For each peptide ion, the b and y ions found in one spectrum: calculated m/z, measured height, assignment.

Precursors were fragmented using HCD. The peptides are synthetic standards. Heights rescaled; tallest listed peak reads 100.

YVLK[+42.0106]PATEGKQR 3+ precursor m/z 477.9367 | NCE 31
[
(175.119, 6%) "y1"
(244.651, 2%) "y4++"
(263.139, 17%) "b2"
(303.178, 2%) "y2"
(359.696, 5%) "y6++"
(395.214, 3%) "y7++"
(443.741, 71%) "y8++"
(488.294, 12%) "y4"
(528.793, 28%) "y9++"
(546.329, 1%) "b4"
(585.336, 9%) "y10++"
(617.337, 8%) "y5"
(634.870, 2%) "y11++"
(718.384, 13%) "y6"
(789.421, 10%) "y7"
(886.474, 100%) "y8"
(1056.580, 1%) "y9"
]

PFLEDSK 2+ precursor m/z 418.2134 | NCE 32
[
(147.113, 87%) "y1"
(234.145, 100%) "y2"
(245.128, 56%) "b2"
(349.172, 44%) "y3"
(358.213, 13%) "b3"
(478.214, 26%) "y4"
(591.298, 57%) "y5"
(738.367, 61%) "y6"
]

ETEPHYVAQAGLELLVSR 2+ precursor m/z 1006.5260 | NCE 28
[
(175.119, 3%) "y1"
(262.151, 7%) "y2"
(361.219, 5%) "y3"
(474.303, 5%) "y4"
(587.388, 7%) "y5"
(594.252, 14%) "b5"
(716.430, 4%) "y6"
(757.315, 22%) "b6"
(778.433, 8%) "y14++"
(826.960, 100%) "y15++"
(829.514, 2%) "y7"
(856.384, 23%) "b7"
(886.536, 18%) "y8"
(891.481, 5%) "y16++"
(927.421, 9%) "b8"
(942.005, 8%) "y17++"
(957.573, 18%) "y9"
(1055.479, 7%) "b9"
(1085.631, 16%) "y10"
(1126.516, 5%) "b10"
(1156.668, 44%) "y11"
(1255.737, 34%) "y12"
(1296.622, 2%) "b12"
(1418.800, 20%) "y13"
(1555.859, 3%) "y14"
(1652.912, 3%) "y15"
]

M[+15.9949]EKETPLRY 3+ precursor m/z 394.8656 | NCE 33
[
(182.081, 13%) "y1"
(274.663, 30%) "y4++"
(277.085, 3%) "b2"
(338.182, 21%) "y2"
(405.180, 3%) "b3"
(451.266, 64%) "y3"
(501.258, 4%) "b8++"
(534.223, 7%) "b4"
(548.319, 100%) "y4"
(635.271, 2%) "b5"
(649.367, 5%) "y5"
(778.409, 3%) "y6"
]

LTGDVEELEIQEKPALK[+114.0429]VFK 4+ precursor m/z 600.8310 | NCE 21
[
(147.113, 3%) "y1"
(197.128, 2%) "y3++"
(215.139, 23%) "b2"
(294.181, 4%) "y2"
(387.187, 5%) "b4"
(393.250, 4%) "y3"
(434.591, 3%) "y10+++"
(458.784, 8%) "y7++"
(472.285, 22%) "y11+++"
(486.256, 15%) "b5"
(515.300, 6%) "y12+++"
(522.832, 5%) "y8++"
(552.994, 16%) "y13+++"
(587.353, 21%) "y9++"
(615.298, 16%) "b6"
(635.388, 5%) "y4"
(639.023, 2%) "y15+++"
(651.382, 74%) "y10++"
(670.025, 2%) "b17+++"
(672.045, 7%) "y16+++"
(707.924, 100%) "y11++"
(710.388, 3%) "y17+++"
(729.395, 40%) "y18+++"
(744.341, 49%) "b7"
(763.078, 38%) "y19+++"
(772.446, 86%) "y12++"
(826.923, 2%) "b15++"
(828.988, 31%) "y13++"
(857.425, 18%) "b8"
(893.509, 25%) "y14++"
(916.561, 9%) "y7"
(958.030, 14%) "y15++"
(986.468, 30%) "b9"
(1007.565, 3%) "y16++"
(1099.552, 3%) "b10"
]

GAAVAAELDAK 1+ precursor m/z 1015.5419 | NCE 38
[
(129.066, 18%) "b2"
(147.113, 18%) "y1"
(200.103, 100%) "b3"
(218.150, 55%) "y2"
(299.171, 32%) "b4"
(333.177, 29%) "y3"
(370.208, 26%) "b5"
(441.246, 12%) "b6"
(446.261, 21%) "y4"
(570.288, 5%) "b7"
(575.304, 8%) "y5"
(646.341, 9%) "y6"
(717.378, 4%) "y7"
(816.446, 1%) "y8"
]

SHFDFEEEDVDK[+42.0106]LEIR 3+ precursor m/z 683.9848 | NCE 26
[
(175.119, 19%) "y1"
(225.098, 4%) "b2"
(288.203, 22%) "y2"
(350.721, 3%) "y5++"
(372.167, 5%) "b3"
(408.235, 5%) "y6++"
(417.246, 38%) "y3"
(457.769, 7%) "y7++"
(487.194, 5%) "b4"
(530.330, 41%) "y4"
(568.712, 5%) "b9++"
(634.262, 15%) "b5"
(700.435, 27%) "y5"
(763.305, 33%) "b6"
(815.462, 100%) "y6"
(892.347, 29%) "b7"
(914.531, 19%) "y7"
(1021.390, 16%) "b8"
(1029.557, 17%) "y8"
(1136.417, 57%) "b9"
(1158.600, 5%) "y9"
(1235.485, 11%) "b10"
]

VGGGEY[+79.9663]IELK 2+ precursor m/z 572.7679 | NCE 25
[
(147.113, 12%) "y1"
(157.097, 27%) "b2"
(214.119, 11%) "b3"
(260.197, 17%) "y2"
(271.140, 3%) "b4"
(389.239, 7%) "y3"
(400.183, 4%) "b5"
(437.702, 5%) "y6++"
(466.212, 22%) "y7++"
(494.723, 59%) "y8++"
(502.324, 9%) "y4"
(523.234, 71%) "y9++"
(643.212, 3%) "b6"
(745.353, 28%) "y5"
(756.296, 3%) "b7"
(874.396, 11%) "y6"
(885.339, 9%) "b8"
(931.417, 18%) "y7"
(988.439, 50%) "y8"
(998.423, 4%) "b9"
(1045.460, 100%) "y9"
]

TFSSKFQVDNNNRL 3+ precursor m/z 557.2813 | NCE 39
[
(132.102, 4%) "y1"
(249.123, 32%) "b2"
(288.203, 7%) "y2"
(336.155, 3%) "b3"
(373.183, 4%) "y6++"
(402.246, 16%) "y3"
(516.289, 23%) "y4"
(560.281, 5%) "y9++"
(624.328, 12%) "y10++"
(630.332, 100%) "y5"
(667.844, 4%) "y11++"
(698.351, 1%) "b6"
(711.360, 6%) "y12++"
(745.359, 84%) "y6"
(826.409, 3%) "b7"
(844.427, 65%) "y7"
(972.486, 62%) "y8"
(1119.554, 69%) "y9"
(1247.649, 4%) "y10"
]

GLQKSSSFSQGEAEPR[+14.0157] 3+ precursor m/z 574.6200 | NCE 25
[
(171.113, 8%) "b2"
(189.135, 2%) "y1"
(286.187, 35%) "y2"
(299.171, 5%) "b3"
(400.698, 7%) "y7++"
(415.230, 11%) "y3"
(418.219, 4%) "b8++"
(444.215, 6%) "y8++"
(461.735, 8%) "b9++"
(486.267, 45%) "y4"
(514.298, 1%) "b5"
(525.764, 3%) "b10++"
(554.275, 9%) "b11++"
(601.330, 3%) "b6"
(615.310, 22%) "y5"
(618.796, 2%) "b12++"
(648.297, 1%) "y12++"
(654.315, 4%) "b13++"
(672.331, 100%) "y6"
(688.362, 13%) "b7"
(712.344, 7%) "y13++"
(767.363, 4%) "b15++"
(776.374, 7%) "y14++"
(800.390, 15%) "y7"
(835.431, 23%) "b8"
(887.422, 7%) "y8"
(922.463, 11%) "b9"
(1050.521, 4%) "b10"
(1107.543, 3%) "b11"
]

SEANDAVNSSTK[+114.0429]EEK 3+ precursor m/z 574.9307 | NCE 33
[
(147.113, 13%) "y1"
(217.082, 87%) "b2"
(276.155, 13%) "y2"
(288.119, 14%) "b3"
(374.695, 5%) "y5++"
(402.162, 3%) "b4"
(405.198, 12%) "y3"
(461.727, 6%) "y7++"
(517.189, 13%) "b5"
(518.749, 6%) "y8++"
(568.283, 6%) "y9++"
(588.226, 15%) "b6"
(603.802, 3%) "y10++"
(647.336, 19%) "y4"
(661.315, 6%) "y11++"
(687.294, 5%) "b7"
(724.318, 2%) "b13++"
(748.384, 32%) "y5"
(753.855, 9%) "y13++"
(801.337, 2%) "b8"
(835.416, 44%) "y6"
(922.448, 58%) "y7"
(1036.491, 100%) "y8"
(1135.559, 27%) "y9"
(1206.596, 8%) "y10"
(1321.623, 5%) "y11"
]

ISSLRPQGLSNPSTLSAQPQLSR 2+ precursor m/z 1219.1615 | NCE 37
[
(175.119, 67%) "y1"
(201.123, 33%) "b2"
(262.151, 17%) "y2"
(288.155, 17%) "b3"
(375.235, 17%) "y3"
(557.341, 100%) "b5"
(600.346, 83%) "y5"
(799.442, 17%) "y7"
(886.474, 33%) "y8"
(1153.632, 67%) "b11"
(1284.691, 100%) "y12"
(1398.734, 17%) "y13"
(1485.766, 33%) "y14"
(1655.871, 17%) "y16"
(1837.977, 50%) "b18"
(1880.982, 67%) "y18"
]